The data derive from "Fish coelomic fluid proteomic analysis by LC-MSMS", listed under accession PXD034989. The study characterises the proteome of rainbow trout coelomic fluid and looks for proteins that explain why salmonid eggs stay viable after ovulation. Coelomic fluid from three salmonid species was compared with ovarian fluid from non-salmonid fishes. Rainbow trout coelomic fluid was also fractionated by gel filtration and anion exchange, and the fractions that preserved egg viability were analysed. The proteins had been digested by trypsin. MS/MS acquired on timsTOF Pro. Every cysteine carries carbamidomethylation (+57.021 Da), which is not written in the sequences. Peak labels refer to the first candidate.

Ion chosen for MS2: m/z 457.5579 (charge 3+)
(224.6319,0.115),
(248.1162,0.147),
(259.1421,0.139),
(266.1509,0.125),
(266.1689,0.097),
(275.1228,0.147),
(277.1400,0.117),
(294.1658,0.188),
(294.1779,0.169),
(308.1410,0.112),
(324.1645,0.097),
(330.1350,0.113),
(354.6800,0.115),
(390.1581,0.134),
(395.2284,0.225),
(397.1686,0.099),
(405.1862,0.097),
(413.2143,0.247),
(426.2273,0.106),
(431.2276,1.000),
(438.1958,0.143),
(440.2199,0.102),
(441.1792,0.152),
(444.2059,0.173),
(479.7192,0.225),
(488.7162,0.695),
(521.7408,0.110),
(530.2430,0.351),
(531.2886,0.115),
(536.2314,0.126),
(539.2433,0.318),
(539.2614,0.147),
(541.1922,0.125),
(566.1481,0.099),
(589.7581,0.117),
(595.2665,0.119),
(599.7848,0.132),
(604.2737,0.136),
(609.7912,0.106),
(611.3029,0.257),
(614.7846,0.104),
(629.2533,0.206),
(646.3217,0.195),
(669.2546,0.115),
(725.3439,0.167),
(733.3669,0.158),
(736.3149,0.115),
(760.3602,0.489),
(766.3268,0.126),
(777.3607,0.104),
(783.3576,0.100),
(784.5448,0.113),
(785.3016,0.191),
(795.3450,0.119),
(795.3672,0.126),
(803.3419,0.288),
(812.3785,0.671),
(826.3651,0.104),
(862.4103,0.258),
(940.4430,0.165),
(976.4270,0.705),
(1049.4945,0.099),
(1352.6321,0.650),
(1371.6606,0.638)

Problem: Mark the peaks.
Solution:
294.1779 → y2 +FK
395.2284 → y3 +T
611.3029 → y5 +TD
725.3439 → y6 +N
812.3785 → y7 +S
940.4430 → y8 +Q
294.1658 → b2 +RH
431.2276 → b3 +H
646.3217 → b5 +QS
760.3602 → b6 +N
976.4270 → b8 +TD
488.7162 → b8++
539.2433 → b9++ +T
795.3450 → y7-NH3
277.1400 → b2-NH3
413.2143 → b3-H2O
479.7192 → b8-H2O++
530.2430 → b9-H2O++
604.2737 → b10-NH3++
266.1689 → a2
275.1228 → internal HH

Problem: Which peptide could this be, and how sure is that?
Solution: RHHQSNTDTFK
Probability correct: 99%
Alternatives: -

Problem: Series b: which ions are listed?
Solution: b2, b3, b5, b6, b8 and b9.

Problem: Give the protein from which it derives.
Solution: Complement component 6, duplicate 1 (A0A8C7V9J2, Oncorhynchus mykiss), residues 393 to 403; the same sequence is also encoded elsewhere (other genes: 4).

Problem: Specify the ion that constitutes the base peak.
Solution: The ion b3 accounts for m/z 431.2276: the first 3 residues (RHH), charge 1+.